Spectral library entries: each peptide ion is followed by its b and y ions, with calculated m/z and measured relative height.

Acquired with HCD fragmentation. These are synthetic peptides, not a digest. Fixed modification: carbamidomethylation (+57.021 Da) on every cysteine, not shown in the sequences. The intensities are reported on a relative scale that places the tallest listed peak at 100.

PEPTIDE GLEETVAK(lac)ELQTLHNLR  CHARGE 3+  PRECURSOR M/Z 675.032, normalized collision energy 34
(171.113, 87) (b2)
(175.119, 53) (y1)
(288.203, 14) (y2)
(300.155, 26) (b3)
(402.246, 38) (y3)
(429.198, 12) (b4)
(441.251, 5) (y7++)
(497.793, 8) (y8++)
(530.246, 12) (b5)
(539.305, 70) (y4)
(562.315, 17) (y9++)
(652.389, 36) (y5)
(662.373, 48) (y10++)
(697.891, 75) (y11++)
(747.425, 24) (y12++)
(753.437, 74) (y6)
(797.949, 23) (y13++)
(862.471, 21) (y14++)
(881.495, 78) (y7)
(926.992, 14) (y15++)
(994.579, 71) (y8)
(1123.622, 100) (y9)
(1323.738, 36) (y10)
(1394.775, 40) (y11)

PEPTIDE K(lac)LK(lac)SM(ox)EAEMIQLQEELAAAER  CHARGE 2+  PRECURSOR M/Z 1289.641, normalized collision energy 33
(175.119, 48) (y1)
(314.207, 36) (b2)
(375.199, 29) (y3)
(446.236, 34) (y4)
(514.324, 82) (b3)
(517.273, 34) (y5)
(948.471, 40) (b7)
(1016.501, 56) (y9)
(1129.585, 54) (y10)
(1257.643, 100) (y11)
(1370.727, 34) (y12)

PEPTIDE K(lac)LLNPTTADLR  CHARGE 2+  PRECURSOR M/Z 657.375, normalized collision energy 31
(175.119, 32) (y1)
(288.203, 54) (y2)
(314.207, 66) (b2)
(387.211, 17) (y7++)
(403.230, 4) (y3)
(427.292, 47) (b3)
(444.233, 9) (y8++)
(456.263, 1) (b8++)
(541.334, 6) (b4)
(575.315, 5) (y5)
(676.362, 5) (y6)
(773.415, 100) (y7)
(887.458, 89) (y8)
(911.520, 1) (b8)
(1000.542, 49) (y9)
(1113.626, 8) (y10)

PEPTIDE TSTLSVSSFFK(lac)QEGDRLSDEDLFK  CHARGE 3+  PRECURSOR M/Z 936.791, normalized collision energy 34
(147.113, 100) (y1)
(189.087, 19) (b2)
(290.135, 20) (b3)
(294.181, 79) (y2)
(407.265, 47) (y3)
(522.292, 17) (y4)
(629.322, 17) (b11++)
(651.335, 19) (y5)
(876.426, 18) (y14++)
(949.960, 27) (y15++)
(966.478, 21) (y8)
(978.489, 26) (b17++)
(1023.494, 23) (y16++)
(1067.010, 53) (y17++)
(1079.519, 34) (b19++)
(1110.526, 99) (y18++)
(1122.579, 17) (y9)
(1160.061, 24) (y19++)
(1203.577, 70) (y20++)
(1237.606, 17) (y10)
(1294.627, 18) (y11)
(1423.670, 27) (y12)
(1551.729, 19) (y13)

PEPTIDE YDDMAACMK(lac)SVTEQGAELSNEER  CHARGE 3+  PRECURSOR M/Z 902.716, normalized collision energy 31
(175.119, 58) (y1)
(217.106, 1) (y3++)
(274.127, 3) (y4++)
(304.162, 23) (y2)
(394.124, 41) (b3)
(433.204, 8) (y3)
(438.707, 1) (y7++)
(525.165, 8) (b4)
(547.247, 18) (y4)
(596.202, 16) (b5)
(634.279, 100) (y5)
(667.239, 14) (b6)
(672.767, 2) (b11++)
(681.810, 6) (y12++)
(723.291, 5) (b12++)
(747.363, 47) (y6)
(874.919, 4) (y15++)
(876.406, 32) (y7)
(880.352, 1) (b15++)
(940.439, 1) (y16++)
(947.443, 18) (y8)
(1004.464, 82) (y9)
(1132.523, 30) (y10)
(1261.566, 6) (y11)
(1344.527, 2) (b11)
(1362.613, 13) (y12)
(1548.714, 1) (y14)